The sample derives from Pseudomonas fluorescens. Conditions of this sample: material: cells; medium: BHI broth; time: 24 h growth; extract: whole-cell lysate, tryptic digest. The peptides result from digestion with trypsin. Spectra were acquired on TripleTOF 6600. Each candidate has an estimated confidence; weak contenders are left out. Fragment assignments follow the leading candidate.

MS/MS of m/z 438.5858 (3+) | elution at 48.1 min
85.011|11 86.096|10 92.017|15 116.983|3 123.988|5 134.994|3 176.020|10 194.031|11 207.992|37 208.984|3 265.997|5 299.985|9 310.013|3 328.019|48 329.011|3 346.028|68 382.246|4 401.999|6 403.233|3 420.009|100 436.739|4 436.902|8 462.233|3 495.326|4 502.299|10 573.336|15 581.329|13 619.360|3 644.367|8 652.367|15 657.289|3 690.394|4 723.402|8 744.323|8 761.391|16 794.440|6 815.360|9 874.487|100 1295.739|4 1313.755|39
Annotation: y3 +QQK = 403.233, y4 +V = 502.299, y5 +A = 573.336, y6 +A = 644.367, b5-H2O = 581.329, b6-H2O = 652.367, b7-H2O = 723.402, b8-H2O = 794.440, imm(L/I) = 86.096
Top candidate: ELDKLAAAVQQK
Confidence: 0.45
Competing matches: EIDKLAAAVQQK, probability 0.45
The I/L forms fit the peaks equally well.